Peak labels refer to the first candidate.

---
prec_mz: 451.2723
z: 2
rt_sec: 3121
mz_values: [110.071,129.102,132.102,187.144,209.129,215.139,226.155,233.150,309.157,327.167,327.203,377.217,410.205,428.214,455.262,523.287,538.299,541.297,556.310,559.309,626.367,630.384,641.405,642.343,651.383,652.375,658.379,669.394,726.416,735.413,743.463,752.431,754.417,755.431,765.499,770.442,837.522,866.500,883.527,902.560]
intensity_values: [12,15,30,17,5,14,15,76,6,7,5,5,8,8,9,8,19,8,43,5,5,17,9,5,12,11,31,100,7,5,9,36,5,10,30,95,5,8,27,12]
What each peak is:
132.102	y1
209.129	b2-NH3
215.139	y2-H2O
226.155	b2
233.150	y2
309.157	PTQ-H2O internal
327.167	PTQ internal
327.203	b3
428.214	PTQT internal
455.262	b4
538.299	b5-H2O
541.297	PTQTL internal
556.310	b5
642.343	PTQTLT internal
651.383	b6-H2O
658.379	y6-H2O
669.394	b6
752.431	b7-H2O
755.431	y7-H2O
770.442	b7
ID: KPTQTLTL, high
Modifications: none
Molecular formula: C40H72N10O13
Mass error: +2.2 ppm
Matched intensity: 71%
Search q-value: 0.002
Observed mass: 900.530 Da
Residues whose order the peaks leave open: K1-P2

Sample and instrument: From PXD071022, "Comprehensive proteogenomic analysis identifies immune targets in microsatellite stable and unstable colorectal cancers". The sample analysed here came from Homo sapiens. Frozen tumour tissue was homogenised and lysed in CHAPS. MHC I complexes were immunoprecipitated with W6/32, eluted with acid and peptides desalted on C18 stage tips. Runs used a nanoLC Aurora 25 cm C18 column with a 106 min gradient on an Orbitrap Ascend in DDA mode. Recorded for this sample: material: primary tumor tissue (colon); clinical group: colorectal adenocarcinoma; extract: HLA class I peptides (W6/32 immunoprecipitation). Sample preparation did not include digestion with a protease. Instrument for these spectra: Orbitrap Ascend.